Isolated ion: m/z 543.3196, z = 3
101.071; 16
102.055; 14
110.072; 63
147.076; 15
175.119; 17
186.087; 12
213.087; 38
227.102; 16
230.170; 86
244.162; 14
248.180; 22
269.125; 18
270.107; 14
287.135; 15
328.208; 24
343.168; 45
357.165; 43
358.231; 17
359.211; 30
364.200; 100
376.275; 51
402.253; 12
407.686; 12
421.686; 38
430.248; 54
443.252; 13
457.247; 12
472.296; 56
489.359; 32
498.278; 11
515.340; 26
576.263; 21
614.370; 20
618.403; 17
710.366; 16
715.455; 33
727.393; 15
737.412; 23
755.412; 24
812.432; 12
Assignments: E immonium = 102.06, whole tag = 230.17, y4++ = 358.23, b4++ = 364.20, y1+ = 376.28, b6++ = 457.25, y2+ = 489.36, y3+ = 618.40, b4-NH3+ = 710.37, y4+ = 715.46, b4+ = 727.39
Candidate: (tmt)-REPDVSPELK(tmt) (confidence 50%) / (tmt)-REPDVSPEIK(tmt) (confidence 50%)
Mass alone cannot separate the I and L versions.
Observed mass: 1626.937 Da

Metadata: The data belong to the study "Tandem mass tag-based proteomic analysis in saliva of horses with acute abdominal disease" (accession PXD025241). The sample is from Equus caballus. The study asks how the salivary proteome of horses changes with acute abdominal disease, to find possible biomarkers. Saliva from diseased horses and healthy horses was labelled with TMT 6-plex and run in multiplexed sets, each containing a pooled internal standard. The digestion used trypsin. Acquisition instrument: Q Exactive Plus.